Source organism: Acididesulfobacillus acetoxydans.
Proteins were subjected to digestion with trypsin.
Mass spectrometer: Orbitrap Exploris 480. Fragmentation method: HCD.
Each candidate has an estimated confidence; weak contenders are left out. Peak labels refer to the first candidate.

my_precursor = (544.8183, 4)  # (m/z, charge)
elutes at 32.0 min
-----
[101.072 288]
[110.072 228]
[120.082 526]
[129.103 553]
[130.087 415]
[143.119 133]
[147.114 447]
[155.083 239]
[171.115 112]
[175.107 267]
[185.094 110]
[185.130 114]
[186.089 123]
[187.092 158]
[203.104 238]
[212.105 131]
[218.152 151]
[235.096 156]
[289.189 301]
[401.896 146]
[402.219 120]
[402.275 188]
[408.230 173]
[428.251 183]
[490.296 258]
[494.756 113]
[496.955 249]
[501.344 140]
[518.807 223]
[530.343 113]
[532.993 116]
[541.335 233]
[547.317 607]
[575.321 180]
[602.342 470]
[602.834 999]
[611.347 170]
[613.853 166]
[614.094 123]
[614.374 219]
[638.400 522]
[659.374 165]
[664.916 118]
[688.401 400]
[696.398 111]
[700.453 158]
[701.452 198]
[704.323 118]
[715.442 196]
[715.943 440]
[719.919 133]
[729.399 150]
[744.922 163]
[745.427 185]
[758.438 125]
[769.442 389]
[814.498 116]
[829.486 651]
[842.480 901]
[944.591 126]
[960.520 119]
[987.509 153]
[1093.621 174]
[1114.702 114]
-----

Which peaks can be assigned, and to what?
  147.114 y1 +K
  218.152 y2 +A
  289.189 y3 +A
  402.275 y4 +I
  501.344 y5 +V
  638.400 y6 +H
  769.442 y7 +M
  490.296 y9++ +PL
  518.807 y10++ +G
  1093.621 y11 +G
  547.317 y11++
  611.347 y12++ +Q
  696.398 y14++ +GI
  744.922 y15++ +P
  496.955 y15+++
  428.251 b4
  541.335 b5 +I
  688.401 b6 +F
  842.480 b8 +PG
  129.103 y1-H2O
  130.087 y1-NH3
  602.834 y12-NH3++
  659.374 y13-NH3++
  143.119 internal GI-CO
  155.083 internal PG
  171.115 internal GI
  185.130 internal AI
  186.089 internal QG
  212.105 internal GGP
  101.072 imm. Q
  110.072 imm. H
  120.082 imm. F
  745.427 y15++ isotope

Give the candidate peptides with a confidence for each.
IDKAIFPGIQGGPLMHVIAAK 0.99

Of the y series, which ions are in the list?
y1, y2, y3, y4, y5, y6, y7, y9, y10, y11, y12, y14 and y15.

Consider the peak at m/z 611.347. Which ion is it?
m/z 611.347, ion y12++, the last 12 residues (QGGPLMHVIAAK), charge 2+.

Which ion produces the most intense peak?
The annotation at m/z 602.834 is y12-NH3++, which stands for the last 12 residues (QGGPLMHVIAAK), charge 2+ after loss of ammonia.